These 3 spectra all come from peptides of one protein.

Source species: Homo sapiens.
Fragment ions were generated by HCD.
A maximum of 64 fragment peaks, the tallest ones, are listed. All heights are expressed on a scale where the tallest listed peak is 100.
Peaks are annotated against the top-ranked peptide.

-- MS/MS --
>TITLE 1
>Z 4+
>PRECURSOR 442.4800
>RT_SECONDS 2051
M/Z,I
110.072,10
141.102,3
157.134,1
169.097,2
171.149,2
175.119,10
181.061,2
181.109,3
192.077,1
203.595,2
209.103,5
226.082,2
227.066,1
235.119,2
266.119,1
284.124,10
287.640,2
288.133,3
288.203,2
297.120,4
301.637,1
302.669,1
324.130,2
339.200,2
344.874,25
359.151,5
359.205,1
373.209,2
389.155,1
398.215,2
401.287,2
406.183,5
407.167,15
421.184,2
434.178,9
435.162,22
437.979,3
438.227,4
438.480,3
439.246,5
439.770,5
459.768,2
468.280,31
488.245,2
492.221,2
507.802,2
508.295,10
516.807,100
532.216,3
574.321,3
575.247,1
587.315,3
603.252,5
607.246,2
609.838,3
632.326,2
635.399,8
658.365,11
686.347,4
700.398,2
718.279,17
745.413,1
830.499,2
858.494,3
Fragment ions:
| m/z | ion |
|---|---|
| 516.807 | y9 2+ |
| 468.280 | y8 2+ |
| 344.874 | y9 3+ |
| 435.162 | b4-NH3 |
| 718.279 | b7-NH3 |
| 658.365 | y12 2+ |
| 110.072 | imm(H) |
| 175.119 | y1 |
| 284.124 | internal-PAD |
| 508.295 | y9-NH3 2+ |
| 434.178 | b4-H2O |
| 635.399 | y5 |
| 439.246 | y12 3+ |
| 603.252 | b6-NH3 |
| 439.770 | y7 2+ |
| 359.151 | b7-H2O 2+ |
| 209.103 | internal-AH |
| 438.227 | prec-NH3 4+ |
| 297.120 | b3-H2O |
| 532.216 | b5-NH3 |
| 574.321 | y10 2+ |
| 141.102 | internal-PA-CO |
| 438.480 | prec-NH3 4+ iso1 |
| 437.979 | prec-H2O 4+ |
| 609.838 | y11 2+ |
| 181.109 | internal-AH-CO |
| 324.130 | internal-DAH |
| 169.097 | internal-PA |
| 401.287 | y3 |
| 507.802 | y9-H2O 2+ |
| 459.768 | y8-NH3 2+ |
| 421.184 | internal-DAHP |
| 398.215 | internal-PGSR |
| 288.203 | y2 |
| 226.082 | b2-H2O |
| 235.119 | internal-HP |
| 632.326 | internal-PGSRPH |
| 301.637 | b6-H2O 2+ |
| 266.119 | b5-H2O 2+ |
| 227.066 | b2-NH3 |
Leading candidate: QDAHPADPGSRPHLIR
Confidence: very likely
Lower-ranked matches: n/a

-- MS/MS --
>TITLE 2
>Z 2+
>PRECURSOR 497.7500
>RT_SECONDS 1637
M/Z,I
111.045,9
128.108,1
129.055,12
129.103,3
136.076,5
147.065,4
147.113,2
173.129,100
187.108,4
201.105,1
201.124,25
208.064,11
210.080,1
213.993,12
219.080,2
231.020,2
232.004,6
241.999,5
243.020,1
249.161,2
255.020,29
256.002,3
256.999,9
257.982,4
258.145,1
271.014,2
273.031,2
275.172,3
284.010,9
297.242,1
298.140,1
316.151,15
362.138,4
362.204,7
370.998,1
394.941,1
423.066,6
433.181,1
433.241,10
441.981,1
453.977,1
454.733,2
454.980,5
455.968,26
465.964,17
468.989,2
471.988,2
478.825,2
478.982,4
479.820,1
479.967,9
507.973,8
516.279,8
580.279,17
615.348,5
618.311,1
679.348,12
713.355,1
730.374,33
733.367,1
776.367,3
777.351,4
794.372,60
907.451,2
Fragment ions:
| m/z | ion |
|---|---|
| 173.129 | a2 |
| 794.372 | y7 |
| 730.374 | y7-CH4SO |
| 201.124 | b2 |
| 580.279 | y5 |
| 316.151 | b3 |
| 679.348 | y6 |
| 433.241 | y4 |
| 516.279 | y5-CH4SO |
| 362.204 | y3 |
| 615.348 | y6-CH4SO |
| 362.138 | internal-DVM[+15.9949] |
| 777.351 | y7-NH3 |
| 275.172 | y2 |
| 129.103 | y1-H2O |
| 776.367 | y7-H2O |
| 147.113 | y1 |
| 907.451 | y8 |
| 219.080 | internal-M[+15.9949]A |
| 258.145 | y2-NH3 |
| 298.140 | b3-H2O |
Leading candidate: SLDVM[+15.9949]ASQK
Confidence: near certain
Lower-ranked matches: n/a

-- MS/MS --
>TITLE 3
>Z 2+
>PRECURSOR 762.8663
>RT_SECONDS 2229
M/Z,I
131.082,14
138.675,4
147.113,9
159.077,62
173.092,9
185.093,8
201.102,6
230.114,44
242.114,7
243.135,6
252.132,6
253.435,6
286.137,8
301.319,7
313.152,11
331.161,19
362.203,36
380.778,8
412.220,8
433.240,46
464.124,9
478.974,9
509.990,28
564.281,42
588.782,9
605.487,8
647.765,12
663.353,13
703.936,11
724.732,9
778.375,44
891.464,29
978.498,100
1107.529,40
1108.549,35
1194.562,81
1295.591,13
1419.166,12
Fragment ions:
| m/z | ion |
|---|---|
| 978.498 | y9 |
| 1194.562 | y11 |
| 159.077 | b2 |
| 433.240 | y4 |
| 778.375 | y7 |
| 230.114 | b3 |
| 564.281 | y5 |
| 1107.529 | y10 |
| 362.203 | y3 |
| 891.464 | y8 |
| 331.161 | b4 |
| 131.082 | a2 |
| 663.353 | y6 |
| 313.152 | b4-H2O |
| 147.113 | y1 |
| 588.782 | y11-H2O 2+ |
| 173.092 | internal-AT |
Leading candidate: SAATSESLDVMASQK
Confidence: near certain
Lower-ranked matches: n/a

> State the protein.
Myelin basic protein (MBP, P02686).

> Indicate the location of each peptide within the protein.
QDAHPADPGSRPHLIR (78-93), SAATSESLDVMASQK (124-138), SLDVMASQK (130-138).

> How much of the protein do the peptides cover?
The peptides cover 31 of the 304 residues, i.e. 10%.